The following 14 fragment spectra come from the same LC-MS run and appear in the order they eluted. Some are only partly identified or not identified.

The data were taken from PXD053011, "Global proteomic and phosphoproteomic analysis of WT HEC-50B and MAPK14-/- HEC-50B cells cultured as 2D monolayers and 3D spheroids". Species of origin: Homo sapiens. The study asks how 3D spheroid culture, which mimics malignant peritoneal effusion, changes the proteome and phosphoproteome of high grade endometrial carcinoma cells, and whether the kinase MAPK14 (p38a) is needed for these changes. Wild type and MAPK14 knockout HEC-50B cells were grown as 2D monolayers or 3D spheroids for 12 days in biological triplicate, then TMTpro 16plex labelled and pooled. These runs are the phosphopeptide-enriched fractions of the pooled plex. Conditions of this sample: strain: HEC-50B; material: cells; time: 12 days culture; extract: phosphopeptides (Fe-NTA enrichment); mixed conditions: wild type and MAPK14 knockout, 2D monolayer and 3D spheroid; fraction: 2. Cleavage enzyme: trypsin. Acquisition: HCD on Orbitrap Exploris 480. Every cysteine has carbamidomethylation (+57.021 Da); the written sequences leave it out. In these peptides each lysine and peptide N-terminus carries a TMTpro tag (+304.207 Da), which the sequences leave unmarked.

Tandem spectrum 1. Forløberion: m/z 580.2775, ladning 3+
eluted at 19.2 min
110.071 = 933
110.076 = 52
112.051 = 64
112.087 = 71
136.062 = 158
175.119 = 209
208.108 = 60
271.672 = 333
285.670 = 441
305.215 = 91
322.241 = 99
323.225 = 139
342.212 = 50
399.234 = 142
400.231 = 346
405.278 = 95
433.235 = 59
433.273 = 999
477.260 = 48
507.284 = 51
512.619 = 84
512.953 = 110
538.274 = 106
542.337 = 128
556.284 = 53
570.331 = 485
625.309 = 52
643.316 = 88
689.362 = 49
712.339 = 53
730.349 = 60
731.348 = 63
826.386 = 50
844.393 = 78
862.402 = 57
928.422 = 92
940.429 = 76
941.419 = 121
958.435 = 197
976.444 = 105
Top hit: QHLNNSSSS(ph)PQR - 0.80; alternatively QHLNNSSS(ph)SPQR - 0.15
Peaks accounted for for the leading candidate:
ion	m/z
imm. H	110.07
imm. R-NH3	112.09
y1	175.12
b2(2+)	285.67
tag ion	305.22
b3(2+)	342.21
b4(2+)	399.23
y3	400.23
a1	405.28
b1	433.27
a2	542.34
y5-H3PO4	556.28
b2	570.33
y6-H3PO4	643.32
y7-H3PO4	730.35
y8-H3PO4	844.39
y9-H3PO4	958.44

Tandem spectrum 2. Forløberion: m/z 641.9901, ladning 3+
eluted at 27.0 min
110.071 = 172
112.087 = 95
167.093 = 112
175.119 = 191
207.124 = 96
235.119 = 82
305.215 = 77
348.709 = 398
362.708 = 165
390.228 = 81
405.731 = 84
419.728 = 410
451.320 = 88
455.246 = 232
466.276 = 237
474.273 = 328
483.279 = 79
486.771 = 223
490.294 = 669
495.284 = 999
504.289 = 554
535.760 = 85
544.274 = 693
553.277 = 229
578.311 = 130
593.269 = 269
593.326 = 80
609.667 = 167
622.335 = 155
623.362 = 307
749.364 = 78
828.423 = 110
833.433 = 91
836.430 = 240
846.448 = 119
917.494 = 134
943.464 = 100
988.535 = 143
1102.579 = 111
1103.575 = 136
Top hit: GQPHNAAGPS(ph)PHTLR - 0.99
Mass error: +2.5 ppm | Cleavages seen: 6 of 14
Peaks accounted for:
ion	m/z
imm. H	110.07
imm. R-NH3	112.09
y1	175.12
tag ion	305.22
b4(2+)	362.71
b5(2+)	419.73
b6(2+)	455.25
b2	490.29
y5	623.36
y9-H3PO4	917.49
y10-H3PO4	988.54
y11-H3PO4	1102.58
y11-H3PO4 iso1	1103.58

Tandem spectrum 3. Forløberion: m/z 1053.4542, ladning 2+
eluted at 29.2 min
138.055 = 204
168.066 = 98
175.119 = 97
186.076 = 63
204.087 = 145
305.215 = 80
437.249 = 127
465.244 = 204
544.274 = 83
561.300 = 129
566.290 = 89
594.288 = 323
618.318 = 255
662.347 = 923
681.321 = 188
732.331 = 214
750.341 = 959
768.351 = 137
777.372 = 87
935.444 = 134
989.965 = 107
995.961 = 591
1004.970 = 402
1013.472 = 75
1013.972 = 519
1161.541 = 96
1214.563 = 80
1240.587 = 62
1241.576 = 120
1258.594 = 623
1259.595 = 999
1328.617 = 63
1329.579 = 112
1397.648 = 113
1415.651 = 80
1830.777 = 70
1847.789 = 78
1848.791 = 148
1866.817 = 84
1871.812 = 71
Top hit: CESS(ph)PPESADTPTSTR - 0.99
Mass error: -0.3 ppm | Cleavages seen: 10 of 15
Peaks accounted for:
ion	m/z
y1	175.12
tag ion	305.22
a1	437.25
b1	465.24
y5-NH3	544.27
y5	561.30
a2	566.29
b2	594.29
y6	662.35
b3	681.32
b4-H3PO4	750.34
y7	777.37
y9	935.44
y11	1161.54
y12-H2O	1240.59
y12-NH3	1241.58
y12	1258.59

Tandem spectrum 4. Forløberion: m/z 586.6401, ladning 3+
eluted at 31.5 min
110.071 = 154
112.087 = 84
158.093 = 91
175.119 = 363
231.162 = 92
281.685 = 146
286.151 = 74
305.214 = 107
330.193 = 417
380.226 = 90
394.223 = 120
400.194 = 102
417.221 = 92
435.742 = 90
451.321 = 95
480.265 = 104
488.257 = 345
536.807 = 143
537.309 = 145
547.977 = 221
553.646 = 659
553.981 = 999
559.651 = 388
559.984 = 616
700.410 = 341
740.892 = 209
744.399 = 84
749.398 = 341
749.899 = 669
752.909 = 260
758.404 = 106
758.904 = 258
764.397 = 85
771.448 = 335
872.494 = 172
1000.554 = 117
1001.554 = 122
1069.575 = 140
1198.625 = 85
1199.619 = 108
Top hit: RES(ph)QTALVANQR picked at isotope +1 - 0.99
Cleavages seen: 8 of 11
Peaks accounted for:
ion	m/z
imm. R-NH3	112.09
y1-NH3	158.09
y1	175.12
b1(2+)	231.16
y2-NH3	286.15
tag ion	305.21
b3-H3PO4(2+)	330.19
b4-H3PO4(2+)	394.22
y3-NH3	400.19
y3	417.22
b6-H3PO4(2+)	480.27
y4	488.26
b7-H3PO4(2+)	536.81
b7-H3PO4(2+) iso1	537.31
precursor-H3PO4(3+)	553.65
precursor-H3PO4(3+) iso1	553.98
y6	700.41
y7	771.45
y8	872.49
y9	1000.55
y9 iso1	1001.55
y10-H3PO4	1069.58
y11-H3PO4	1198.63
y11-H3PO4 iso1	1199.62

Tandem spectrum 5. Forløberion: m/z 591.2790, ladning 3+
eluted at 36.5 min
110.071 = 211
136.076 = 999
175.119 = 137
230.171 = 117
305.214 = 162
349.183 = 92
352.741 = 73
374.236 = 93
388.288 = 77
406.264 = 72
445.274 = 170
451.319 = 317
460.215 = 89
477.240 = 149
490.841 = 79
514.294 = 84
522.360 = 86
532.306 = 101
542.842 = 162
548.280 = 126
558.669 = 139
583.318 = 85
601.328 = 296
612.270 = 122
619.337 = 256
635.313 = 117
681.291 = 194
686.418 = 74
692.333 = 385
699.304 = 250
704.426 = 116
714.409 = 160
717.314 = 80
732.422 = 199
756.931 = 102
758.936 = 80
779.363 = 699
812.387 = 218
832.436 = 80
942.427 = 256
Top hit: S(ph)ASSLYSGSAQSSR - 0.98
Mass error: +2.3 ppm | Cleavages seen: 9 of 13
Peaks accounted for:
ion	m/z
imm. Y	136.08
y1	175.12
tag ion	305.21
y3	349.18
b2-H3PO4	445.27
y4-NH3	460.22
y4	477.24
b3-H3PO4	532.31
y5	548.28
b3-H2O	612.27
b4-H3PO4	619.34
y6	635.31
y7	692.33
b4-H2O	699.30
b4	717.31
b5-H3PO4	732.42
y8	779.36
b5-H2O	812.39
y9	942.43

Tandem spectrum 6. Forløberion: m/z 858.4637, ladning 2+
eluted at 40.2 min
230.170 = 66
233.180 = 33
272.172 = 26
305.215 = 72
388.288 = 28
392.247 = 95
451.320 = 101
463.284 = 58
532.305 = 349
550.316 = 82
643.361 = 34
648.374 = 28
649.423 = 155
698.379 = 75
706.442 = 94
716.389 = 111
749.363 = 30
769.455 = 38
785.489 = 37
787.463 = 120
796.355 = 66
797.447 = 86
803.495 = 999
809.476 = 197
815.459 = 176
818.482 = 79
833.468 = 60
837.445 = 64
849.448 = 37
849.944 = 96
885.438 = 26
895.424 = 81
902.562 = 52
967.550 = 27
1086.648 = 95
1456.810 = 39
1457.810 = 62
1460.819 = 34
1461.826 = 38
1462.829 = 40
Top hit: SAS(ph)PSVPGPTK - 0.98
Mass error: -1.4 ppm | Cleavages seen: 8 of 10
Peaks accounted for:
ion	m/z
tag ion	305.22
b1	392.25
y1	451.32
b2	463.28
b3-H3PO4	532.31
y3	649.42
y4	706.44
b5-H3PO4	716.39
y5-H2O	785.49
b5-H2O	796.36
y5	803.50
precursor-H3PO4(2+)	809.48
b6-H3PO4	815.46
precursor-NH3(2+)	849.94
b6-H2O	895.42
y6	902.56
y8	1086.65

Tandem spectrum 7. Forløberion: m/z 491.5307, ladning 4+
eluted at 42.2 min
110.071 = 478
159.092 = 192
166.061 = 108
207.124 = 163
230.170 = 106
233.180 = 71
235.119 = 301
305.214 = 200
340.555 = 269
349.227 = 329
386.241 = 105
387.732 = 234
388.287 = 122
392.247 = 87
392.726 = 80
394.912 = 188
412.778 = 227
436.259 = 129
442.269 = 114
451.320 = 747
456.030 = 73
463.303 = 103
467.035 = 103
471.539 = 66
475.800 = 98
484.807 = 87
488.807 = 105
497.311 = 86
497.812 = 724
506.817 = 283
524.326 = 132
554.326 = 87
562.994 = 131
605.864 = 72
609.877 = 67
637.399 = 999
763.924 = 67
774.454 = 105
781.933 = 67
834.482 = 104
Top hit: SKTS(ph)PHWK - 0.95
Mass error: +1.4 ppm | Cleavages seen: 7 of 7
Peaks accounted for:
ion	m/z
imm. H	110.07
imm. W	159.09
internal-PH-CO	207.12
internal-PH	235.12
tag ion	305.21
y3(2+)	387.73
b1	392.25
b2(2+)	412.78
y4(2+)	436.26
y1	451.32
b3(2+)	463.30
precursor-H3PO4(4+)	467.04
b4-H3PO4(2+)	497.81
y2	637.40
y3	774.45

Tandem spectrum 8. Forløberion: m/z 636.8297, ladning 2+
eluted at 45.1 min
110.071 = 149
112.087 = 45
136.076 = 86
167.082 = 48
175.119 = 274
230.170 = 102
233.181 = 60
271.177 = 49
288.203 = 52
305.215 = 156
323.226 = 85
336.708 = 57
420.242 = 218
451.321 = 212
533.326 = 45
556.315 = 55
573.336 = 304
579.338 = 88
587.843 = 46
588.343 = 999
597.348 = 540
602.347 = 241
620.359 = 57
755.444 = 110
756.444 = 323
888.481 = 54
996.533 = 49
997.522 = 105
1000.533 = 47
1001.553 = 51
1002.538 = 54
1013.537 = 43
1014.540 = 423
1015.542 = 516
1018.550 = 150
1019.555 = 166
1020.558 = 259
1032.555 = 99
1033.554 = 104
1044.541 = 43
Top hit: DIS(ph)PSTLR - 0.98
Mass error: +0.1 ppm | Cleavages seen: 5 of 7
Peaks accounted for:
ion	m/z
imm. R-NH3	112.09
y1	175.12
y2-NH3	271.18
y2	288.20
tag ion	305.22
b1	420.24
b2	533.33
y5-NH3	556.32
y5	573.34
precursor-H3PO4(2+)	587.84
b3-H3PO4	602.35
y7-H3PO4	755.44

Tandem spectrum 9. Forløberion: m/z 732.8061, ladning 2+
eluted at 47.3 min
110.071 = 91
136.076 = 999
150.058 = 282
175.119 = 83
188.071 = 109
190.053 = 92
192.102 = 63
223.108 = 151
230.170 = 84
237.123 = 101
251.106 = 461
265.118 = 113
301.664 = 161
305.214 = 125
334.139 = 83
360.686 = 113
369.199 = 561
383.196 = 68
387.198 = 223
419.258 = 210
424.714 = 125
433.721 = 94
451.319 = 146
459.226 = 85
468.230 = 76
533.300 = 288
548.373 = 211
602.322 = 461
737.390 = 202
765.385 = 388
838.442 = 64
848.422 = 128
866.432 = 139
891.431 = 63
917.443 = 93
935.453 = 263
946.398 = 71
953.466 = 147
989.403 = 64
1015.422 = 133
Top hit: NNS(ph)YTSYTM - 0.99
Mass error: +0.8 ppm | Cleavages seen: 4 of 8
Peaks accounted for:
ion	m/z
imm. Y	136.08
y1	150.06
internal-YT-CO	237.12
y2	251.11
internal-YT	265.12
tag ion	305.21
b1	419.26
b2	533.30
b3-H3PO4	602.32
b4-H3PO4	765.39
b5-H3PO4	866.43
b5-H2O	946.40
b6-H3PO4	953.47

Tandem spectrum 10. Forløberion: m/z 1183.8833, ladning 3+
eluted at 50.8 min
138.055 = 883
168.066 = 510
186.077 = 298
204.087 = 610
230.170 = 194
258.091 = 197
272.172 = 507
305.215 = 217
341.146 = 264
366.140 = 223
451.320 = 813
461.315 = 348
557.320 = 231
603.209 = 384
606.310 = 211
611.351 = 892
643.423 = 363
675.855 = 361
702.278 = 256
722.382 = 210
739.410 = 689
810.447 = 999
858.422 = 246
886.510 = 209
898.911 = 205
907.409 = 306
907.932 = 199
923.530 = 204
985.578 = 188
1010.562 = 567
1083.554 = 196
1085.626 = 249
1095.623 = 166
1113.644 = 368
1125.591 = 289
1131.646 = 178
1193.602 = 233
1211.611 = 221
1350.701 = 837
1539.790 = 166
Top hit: RIS(ph)SS(ph)SVQPCSEEVSTPQDSLAQCK picked at isotope +1 - 0.25; alternatively RIS(ph)SSS(ph)VQPCSEEVSTPQDSLAQCK picked at isotope +1 - 0.20; alternatively RISSS(ph)S(ph)VQPCSEEVSTPQDSLAQCK picked at isotope +1 - 0.15; alternatively RISS(ph)S(ph)SVQPCSEEVSTPQDSLAQCK picked at isotope +1 - 0.15
Peaks accounted for for the leading candidate:
ion	m/z
internal-PC	258.09
tag ion	305.22
internal-PQD	341.15
y1	451.32
b1	461.32
internal-PCSEE	603.21
b8-H3PO4(2+)	606.31
y2	611.35
b3-H3PO4	643.42
y9(2+)	675.86
internal-PCSEEV	702.28
y3-NH3	722.38
y3	739.41
y4	810.45
b13-H3PO4(2+)	907.41
y5	923.53
y6	1010.56
b7-H3PO4	1083.55
y7	1125.59
b8-H3PO4	1211.61
y9	1350.70

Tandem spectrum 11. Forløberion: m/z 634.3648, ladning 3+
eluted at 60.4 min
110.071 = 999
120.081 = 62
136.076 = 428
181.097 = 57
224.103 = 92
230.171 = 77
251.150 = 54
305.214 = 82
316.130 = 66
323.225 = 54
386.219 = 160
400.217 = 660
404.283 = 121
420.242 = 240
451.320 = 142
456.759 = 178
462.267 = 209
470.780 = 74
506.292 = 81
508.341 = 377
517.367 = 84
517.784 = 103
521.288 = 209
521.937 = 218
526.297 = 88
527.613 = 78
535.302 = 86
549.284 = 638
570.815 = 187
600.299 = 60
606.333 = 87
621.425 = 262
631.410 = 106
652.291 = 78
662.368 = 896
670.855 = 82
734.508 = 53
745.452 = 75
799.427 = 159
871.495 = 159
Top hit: VINNGS(ph)PTILGK - 0.98
Mass error: +2.4 ppm | Cleavages seen: 8 of 11
Peaks accounted for:
ion	m/z
tag ion	305.21
b1	404.28
y1	451.32
y2	508.34
b2	517.37
y3	621.43
b3	631.41
y4	734.51
b4	745.45
b6-H3PO4	871.50

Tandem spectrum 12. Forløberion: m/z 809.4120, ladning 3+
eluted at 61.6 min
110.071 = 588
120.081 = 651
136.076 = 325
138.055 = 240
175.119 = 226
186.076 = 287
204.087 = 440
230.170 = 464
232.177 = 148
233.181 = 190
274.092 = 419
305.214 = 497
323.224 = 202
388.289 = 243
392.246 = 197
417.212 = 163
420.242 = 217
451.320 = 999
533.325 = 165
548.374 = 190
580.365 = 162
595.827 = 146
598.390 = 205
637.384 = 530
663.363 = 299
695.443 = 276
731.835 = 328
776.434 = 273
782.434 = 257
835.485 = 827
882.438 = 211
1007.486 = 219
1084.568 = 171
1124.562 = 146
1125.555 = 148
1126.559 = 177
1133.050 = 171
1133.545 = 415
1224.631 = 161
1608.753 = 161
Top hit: SVGDGETVEFDVVEGEK with a sodium ion in place of a proton (+21.982 Da) (unlocalised) - 0.40
Peaks accounted for:
ion	m/z
imm. F	120.08
tag ion	305.21
b1	392.25
y1	451.32
y2	580.37
y3	637.38
b4	663.36
y13(2+)	882.44

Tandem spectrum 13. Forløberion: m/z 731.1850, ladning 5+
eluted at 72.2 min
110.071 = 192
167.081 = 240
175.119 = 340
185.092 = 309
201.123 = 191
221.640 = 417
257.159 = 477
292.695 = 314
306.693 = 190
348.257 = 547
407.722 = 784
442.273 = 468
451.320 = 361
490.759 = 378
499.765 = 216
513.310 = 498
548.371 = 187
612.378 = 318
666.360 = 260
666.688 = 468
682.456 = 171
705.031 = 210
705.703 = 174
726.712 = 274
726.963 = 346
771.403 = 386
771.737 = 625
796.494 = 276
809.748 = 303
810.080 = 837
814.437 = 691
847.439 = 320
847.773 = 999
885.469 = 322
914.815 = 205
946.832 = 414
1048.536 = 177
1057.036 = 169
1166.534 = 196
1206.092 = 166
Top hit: HAVSDPSILDSLDLN(deam)EDEREVLINNINRR - 0.55; alternatively HAVSDPSILDSLDLNEDEREVLIN(deam)NINRR - 0.10; alternatively HAVSDPSILDSLDLNEDEREVLINN(deam)INRR - 0.10; alternatively HAVSDPSILDSLDLNEDEREVLINNINRR picked at isotope +1 - 0.05
Peaks accounted for for the leading candidate:
ion	m/z
imm. H	110.07
internal-PS-H2O	167.08
y1	175.12
internal-PS	185.09
internal-SI	201.12
b1(2+)	221.64
b2(2+)	257.16
b3(2+)	306.69
b5(2+)	407.72
b1	442.27
b7-H2O(2+)	490.76
b7(2+)	499.77
b2	513.31
b3	612.38
y16(3+)	666.69
y17(3+)	705.03
y19(3+)	771.74
y20(3+)	810.08
b5	814.44
y21(3+)	847.77
y14(2+)	885.47
y24(3+)	946.83
y17(2+)	1057.04
y20-NH3(2+)	1206.09

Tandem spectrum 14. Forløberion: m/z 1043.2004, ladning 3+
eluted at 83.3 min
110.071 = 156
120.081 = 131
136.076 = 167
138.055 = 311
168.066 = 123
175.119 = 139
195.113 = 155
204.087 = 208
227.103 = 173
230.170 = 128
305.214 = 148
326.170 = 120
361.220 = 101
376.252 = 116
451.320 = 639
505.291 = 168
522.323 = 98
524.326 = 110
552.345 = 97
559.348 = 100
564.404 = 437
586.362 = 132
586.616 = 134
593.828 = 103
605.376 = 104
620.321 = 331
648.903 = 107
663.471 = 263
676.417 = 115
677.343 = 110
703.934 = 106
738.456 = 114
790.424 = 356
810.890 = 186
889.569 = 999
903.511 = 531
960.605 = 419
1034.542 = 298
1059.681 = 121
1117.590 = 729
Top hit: AEN(deam)GLLMT(ph)PCYTANFVAPEVLK - 0.90
Mass error: +4.0 ppm | Cleavages seen: 13 of 21
Peaks accounted for:
ion	m/z
imm. F	120.08
imm. Y	136.08
internal-PE	227.10
tag ion	305.21
internal-PEV	326.17
b1	376.25
y1	451.32
b2	505.29
y2	564.40
b3	620.32
y3	663.47
b4	677.34
b5	790.42
y5	889.57
b6	903.51
y6	960.61
b7	1034.54
y7	1059.68
b8-H3PO4	1117.59